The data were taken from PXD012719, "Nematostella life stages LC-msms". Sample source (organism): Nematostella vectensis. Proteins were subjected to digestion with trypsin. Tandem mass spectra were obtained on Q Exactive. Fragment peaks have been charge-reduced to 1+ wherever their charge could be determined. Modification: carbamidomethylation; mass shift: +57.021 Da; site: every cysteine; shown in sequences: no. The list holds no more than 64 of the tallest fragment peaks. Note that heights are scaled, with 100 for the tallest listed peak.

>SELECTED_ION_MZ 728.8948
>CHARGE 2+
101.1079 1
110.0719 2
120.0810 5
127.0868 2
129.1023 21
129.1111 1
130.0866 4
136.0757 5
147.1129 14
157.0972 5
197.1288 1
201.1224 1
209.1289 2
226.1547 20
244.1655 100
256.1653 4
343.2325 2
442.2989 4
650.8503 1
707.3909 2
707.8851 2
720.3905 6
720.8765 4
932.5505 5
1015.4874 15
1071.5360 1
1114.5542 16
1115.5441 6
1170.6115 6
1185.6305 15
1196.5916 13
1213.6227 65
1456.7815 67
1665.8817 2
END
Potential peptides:
1. (carb)-IVMELRDDVVPK (high)
PTMs: carbamylation on the N-terminus
Monoisotopic mass: 1455.7756 Da
Error: -0.3 ppm
Intensity explained: 87%
Bond coverage: 6 of 11
Organism: Nematostella vectensis
Order taken from the database: M3-D8
Fragment annotation:
244.1655: y2
1456.7815: prec
1213.6227: b10
129.1023: a1
226.1547: y2-H2O
1114.5542: b9
1185.6305: a10
1015.4874: b8
147.1129: y1
1196.5916: b10-NH3
157.0972: b1
256.1653: b2
442.2989: y4
130.0866: y1-NH3
343.2325: y3
650.8503: y11^2
101.1079: imm. K
197.1288: int VP